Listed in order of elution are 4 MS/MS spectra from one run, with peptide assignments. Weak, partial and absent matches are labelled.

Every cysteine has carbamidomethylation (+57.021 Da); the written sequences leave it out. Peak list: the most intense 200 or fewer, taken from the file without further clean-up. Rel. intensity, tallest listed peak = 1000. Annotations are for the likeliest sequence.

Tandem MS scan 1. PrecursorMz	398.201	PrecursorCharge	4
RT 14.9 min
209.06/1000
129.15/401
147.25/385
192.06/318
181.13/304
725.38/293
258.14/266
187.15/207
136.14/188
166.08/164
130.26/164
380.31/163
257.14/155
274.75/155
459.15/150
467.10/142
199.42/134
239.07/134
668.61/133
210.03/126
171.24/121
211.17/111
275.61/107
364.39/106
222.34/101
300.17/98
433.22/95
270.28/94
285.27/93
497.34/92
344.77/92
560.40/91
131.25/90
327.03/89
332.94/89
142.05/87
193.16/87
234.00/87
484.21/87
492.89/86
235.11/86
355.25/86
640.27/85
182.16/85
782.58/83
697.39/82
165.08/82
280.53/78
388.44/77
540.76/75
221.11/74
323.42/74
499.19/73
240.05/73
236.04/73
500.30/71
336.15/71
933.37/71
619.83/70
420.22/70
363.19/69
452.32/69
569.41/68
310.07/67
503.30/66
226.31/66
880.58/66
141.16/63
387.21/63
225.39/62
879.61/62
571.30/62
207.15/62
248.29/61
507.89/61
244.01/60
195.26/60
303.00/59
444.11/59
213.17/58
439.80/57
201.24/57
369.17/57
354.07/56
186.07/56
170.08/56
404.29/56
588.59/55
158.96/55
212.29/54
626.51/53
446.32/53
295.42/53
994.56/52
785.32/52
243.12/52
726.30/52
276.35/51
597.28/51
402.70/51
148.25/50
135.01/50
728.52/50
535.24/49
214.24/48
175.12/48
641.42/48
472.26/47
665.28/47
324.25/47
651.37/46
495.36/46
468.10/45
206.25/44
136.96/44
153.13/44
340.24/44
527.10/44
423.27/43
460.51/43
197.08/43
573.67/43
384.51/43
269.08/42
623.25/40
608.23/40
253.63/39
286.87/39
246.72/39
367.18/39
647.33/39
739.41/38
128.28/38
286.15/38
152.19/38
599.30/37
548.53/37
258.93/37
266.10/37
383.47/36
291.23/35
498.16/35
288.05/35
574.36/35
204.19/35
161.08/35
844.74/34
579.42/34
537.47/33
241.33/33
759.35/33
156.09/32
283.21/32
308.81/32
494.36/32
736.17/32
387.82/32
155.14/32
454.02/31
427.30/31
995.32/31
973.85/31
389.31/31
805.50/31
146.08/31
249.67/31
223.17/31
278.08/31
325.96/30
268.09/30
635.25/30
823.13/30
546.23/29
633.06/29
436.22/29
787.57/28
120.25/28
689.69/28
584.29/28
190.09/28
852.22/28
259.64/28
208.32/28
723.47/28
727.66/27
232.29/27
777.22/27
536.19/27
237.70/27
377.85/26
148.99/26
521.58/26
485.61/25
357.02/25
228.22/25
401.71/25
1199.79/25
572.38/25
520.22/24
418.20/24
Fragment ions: y_1 at 147.25 | y_3 at 388.44 | y_5 at 560.40 | b_2 at 209.06 | b_7 at 668.61 | b_8 at 805.50 | y_1-H2O at 129.15 | y_7-NH3 at 697.39 | a_2 at 181.13 | F immonium at 120.25
Candidate: AHPAGSFHAGPGDLQK, probability 99%
Modified residues: none | Formula: C70H104N22O21

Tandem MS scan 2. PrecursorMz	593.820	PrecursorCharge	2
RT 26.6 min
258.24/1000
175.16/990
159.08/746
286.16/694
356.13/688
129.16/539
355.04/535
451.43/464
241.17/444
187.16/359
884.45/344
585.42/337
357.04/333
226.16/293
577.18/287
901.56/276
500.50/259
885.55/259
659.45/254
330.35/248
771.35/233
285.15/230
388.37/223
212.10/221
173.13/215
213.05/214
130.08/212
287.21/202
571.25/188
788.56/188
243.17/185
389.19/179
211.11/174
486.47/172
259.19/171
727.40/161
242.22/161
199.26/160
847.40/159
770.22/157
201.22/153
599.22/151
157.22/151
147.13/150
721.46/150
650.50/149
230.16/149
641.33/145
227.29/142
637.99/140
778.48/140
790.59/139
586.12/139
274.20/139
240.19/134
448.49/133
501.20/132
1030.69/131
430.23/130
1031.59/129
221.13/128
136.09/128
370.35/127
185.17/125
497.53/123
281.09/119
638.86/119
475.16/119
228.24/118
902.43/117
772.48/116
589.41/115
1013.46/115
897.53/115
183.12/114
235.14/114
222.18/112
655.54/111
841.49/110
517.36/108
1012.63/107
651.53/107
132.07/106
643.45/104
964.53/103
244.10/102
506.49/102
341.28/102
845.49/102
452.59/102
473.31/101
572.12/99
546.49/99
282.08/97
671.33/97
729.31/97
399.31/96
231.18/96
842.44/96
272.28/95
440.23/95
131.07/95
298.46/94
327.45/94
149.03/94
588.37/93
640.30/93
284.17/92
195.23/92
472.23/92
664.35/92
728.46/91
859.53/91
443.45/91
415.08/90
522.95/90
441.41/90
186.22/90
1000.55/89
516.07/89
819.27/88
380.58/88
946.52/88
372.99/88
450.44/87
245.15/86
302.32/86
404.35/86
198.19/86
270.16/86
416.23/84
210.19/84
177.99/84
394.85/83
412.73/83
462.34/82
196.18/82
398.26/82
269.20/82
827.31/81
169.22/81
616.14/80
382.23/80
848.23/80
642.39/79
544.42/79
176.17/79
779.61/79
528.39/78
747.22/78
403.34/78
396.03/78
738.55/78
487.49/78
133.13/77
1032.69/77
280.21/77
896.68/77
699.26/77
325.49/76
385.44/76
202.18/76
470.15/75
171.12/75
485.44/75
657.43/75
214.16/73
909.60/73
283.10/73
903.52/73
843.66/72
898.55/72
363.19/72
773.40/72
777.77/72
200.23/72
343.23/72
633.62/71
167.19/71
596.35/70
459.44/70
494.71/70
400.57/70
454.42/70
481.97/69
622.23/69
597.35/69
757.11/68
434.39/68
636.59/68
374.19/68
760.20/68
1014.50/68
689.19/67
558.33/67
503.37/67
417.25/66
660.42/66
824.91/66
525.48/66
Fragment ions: y_1 at 175.16 | y_3 at 388.37 | y_4 at 517.36 | y_5 at 588.37 | y_6 at 659.45 | y_8 at 901.56 | y_8 2+ at 451.43 | y_9 at 1000.55 | b_2 at 286.16 | b_3 at 399.31 | b_4 at 528.39 | b_9 at 1012.63 | a_2 at 258.24 | y_6 M+1 at 660.42 | y_8 M+1 at 902.43
Candidate: WVIEAAEGRR, probability 99%
Modified residues: none | Formula: C52H83N17O15

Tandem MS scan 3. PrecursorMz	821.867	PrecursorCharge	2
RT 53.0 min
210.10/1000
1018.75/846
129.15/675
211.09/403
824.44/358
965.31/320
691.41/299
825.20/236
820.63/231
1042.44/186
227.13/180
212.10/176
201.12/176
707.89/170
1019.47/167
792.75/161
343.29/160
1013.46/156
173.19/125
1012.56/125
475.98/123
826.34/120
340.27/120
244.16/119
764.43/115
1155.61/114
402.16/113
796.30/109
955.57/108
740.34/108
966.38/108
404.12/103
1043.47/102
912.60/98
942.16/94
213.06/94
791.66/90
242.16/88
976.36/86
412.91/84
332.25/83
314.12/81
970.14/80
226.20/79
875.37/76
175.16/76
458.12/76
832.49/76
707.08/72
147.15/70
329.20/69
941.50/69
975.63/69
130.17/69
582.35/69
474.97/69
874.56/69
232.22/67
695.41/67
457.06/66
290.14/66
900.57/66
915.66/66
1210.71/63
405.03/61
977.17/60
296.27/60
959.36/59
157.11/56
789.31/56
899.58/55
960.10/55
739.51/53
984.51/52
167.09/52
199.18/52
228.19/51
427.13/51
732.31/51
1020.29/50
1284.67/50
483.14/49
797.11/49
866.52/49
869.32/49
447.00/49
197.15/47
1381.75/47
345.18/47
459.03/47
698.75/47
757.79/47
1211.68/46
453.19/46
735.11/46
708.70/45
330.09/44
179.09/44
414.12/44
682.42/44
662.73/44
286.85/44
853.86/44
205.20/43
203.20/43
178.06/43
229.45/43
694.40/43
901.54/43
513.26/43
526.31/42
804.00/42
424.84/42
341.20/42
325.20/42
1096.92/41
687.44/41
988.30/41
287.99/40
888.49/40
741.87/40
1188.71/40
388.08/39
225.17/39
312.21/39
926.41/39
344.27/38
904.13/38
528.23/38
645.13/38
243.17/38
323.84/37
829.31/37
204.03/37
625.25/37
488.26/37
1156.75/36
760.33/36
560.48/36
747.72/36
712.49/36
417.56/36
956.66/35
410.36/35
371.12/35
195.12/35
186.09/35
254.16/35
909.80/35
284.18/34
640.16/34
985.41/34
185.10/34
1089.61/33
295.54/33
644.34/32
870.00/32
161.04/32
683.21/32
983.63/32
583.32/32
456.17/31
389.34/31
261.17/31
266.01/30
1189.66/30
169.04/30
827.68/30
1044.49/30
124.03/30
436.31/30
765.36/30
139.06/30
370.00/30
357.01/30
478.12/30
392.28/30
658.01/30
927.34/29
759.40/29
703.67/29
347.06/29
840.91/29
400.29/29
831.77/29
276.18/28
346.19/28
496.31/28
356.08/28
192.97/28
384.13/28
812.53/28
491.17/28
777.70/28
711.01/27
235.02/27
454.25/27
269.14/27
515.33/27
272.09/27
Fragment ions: y_2 at 290.14 | y_3 at 453.19 | y_4 at 582.35 | y_5 at 695.41 | y_7 at 955.57 | y_8 at 1042.44 | y_9 at 1155.61 | y_10 at 1284.67 | y_11 2+ at 691.41 | b_5 at 488.26 | b_3-H2O at 244.16 | a_2 at 147.15 | y_7 M+1 at 956.66 | y_9 M+1 at 1156.75
Candidate: SSSPELSEMLEYDR, probability 90%
Modified residues: none | Formula: C68H107N17O28S

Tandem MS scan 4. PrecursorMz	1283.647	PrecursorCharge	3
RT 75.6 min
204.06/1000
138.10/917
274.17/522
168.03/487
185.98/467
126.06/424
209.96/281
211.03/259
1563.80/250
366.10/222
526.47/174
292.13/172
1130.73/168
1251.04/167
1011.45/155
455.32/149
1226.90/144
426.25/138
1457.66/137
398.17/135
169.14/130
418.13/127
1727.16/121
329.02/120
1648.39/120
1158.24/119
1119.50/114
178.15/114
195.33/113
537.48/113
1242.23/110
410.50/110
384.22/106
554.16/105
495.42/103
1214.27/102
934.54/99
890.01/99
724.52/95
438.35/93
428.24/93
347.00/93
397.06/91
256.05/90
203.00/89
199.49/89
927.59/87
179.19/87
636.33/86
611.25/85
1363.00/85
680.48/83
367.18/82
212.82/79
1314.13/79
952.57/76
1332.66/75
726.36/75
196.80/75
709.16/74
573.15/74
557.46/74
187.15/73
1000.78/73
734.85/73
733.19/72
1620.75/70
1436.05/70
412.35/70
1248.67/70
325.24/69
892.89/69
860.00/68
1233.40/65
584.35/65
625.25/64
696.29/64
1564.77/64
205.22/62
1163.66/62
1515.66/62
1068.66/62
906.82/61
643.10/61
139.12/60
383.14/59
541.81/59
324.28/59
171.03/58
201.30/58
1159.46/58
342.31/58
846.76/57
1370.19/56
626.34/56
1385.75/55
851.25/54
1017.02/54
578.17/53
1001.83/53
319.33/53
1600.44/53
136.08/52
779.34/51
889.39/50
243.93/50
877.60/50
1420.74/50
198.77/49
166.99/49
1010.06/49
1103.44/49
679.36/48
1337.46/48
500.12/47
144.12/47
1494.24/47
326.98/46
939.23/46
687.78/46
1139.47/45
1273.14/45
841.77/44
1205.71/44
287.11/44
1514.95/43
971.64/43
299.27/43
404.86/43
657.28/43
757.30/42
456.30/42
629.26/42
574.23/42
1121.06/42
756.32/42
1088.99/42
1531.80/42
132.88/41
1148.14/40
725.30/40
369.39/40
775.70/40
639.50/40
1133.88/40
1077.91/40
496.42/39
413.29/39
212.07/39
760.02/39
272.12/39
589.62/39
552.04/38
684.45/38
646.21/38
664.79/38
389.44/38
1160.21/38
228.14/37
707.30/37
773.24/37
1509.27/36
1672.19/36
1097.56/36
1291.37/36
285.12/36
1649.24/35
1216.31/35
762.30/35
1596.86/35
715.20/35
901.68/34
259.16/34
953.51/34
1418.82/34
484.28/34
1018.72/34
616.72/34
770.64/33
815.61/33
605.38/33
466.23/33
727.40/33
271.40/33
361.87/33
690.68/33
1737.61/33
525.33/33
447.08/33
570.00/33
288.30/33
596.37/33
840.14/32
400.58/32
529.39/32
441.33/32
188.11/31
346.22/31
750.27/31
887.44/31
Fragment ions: none made
Candidate: no confident match

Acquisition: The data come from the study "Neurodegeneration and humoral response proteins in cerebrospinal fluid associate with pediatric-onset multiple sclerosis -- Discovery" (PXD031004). Species of origin: Homo sapiens. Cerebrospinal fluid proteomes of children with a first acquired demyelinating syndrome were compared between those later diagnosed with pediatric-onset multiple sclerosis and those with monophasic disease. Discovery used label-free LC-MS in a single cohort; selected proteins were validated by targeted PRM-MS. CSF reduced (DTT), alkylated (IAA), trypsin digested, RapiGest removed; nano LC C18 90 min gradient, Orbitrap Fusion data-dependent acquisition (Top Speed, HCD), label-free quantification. Conditions of this sample: material: cerebrospinal fluid; time: first demyelinating attack. Digest: trypsin. Spectra were acquired on Orbitrap Fusion. Fragment masses are of low resolution, good to about 0.5 m/z.